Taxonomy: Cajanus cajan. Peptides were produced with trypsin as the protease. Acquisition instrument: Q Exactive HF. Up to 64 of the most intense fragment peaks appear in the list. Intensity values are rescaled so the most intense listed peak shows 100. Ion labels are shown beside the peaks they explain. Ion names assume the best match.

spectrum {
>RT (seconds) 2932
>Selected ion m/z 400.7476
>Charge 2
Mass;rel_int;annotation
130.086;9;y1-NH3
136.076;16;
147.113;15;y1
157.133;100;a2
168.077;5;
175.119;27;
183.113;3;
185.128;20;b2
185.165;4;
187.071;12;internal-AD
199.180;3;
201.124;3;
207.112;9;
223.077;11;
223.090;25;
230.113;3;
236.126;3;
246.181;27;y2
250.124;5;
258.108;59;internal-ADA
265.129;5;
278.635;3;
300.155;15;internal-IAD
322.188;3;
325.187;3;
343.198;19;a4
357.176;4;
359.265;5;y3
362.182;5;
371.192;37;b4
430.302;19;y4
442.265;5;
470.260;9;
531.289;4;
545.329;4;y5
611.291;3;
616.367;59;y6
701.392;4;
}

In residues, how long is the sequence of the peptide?
The peptide has 8 residues.

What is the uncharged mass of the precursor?
Taking the proton mass 1.00728 off the m/z and then multiplying by 2 gives 799.481 Da.

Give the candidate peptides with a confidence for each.
AIADALVK, 99%

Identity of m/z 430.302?
The signal at m/z 430.302 corresponds to y4, namely the last 4 residues (ALVK), charge 1+.

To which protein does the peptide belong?
Sucrose-phosphate synthase (KK1_005963, A0A151U227), residues 623 to 630.

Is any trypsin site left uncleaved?
None were missed.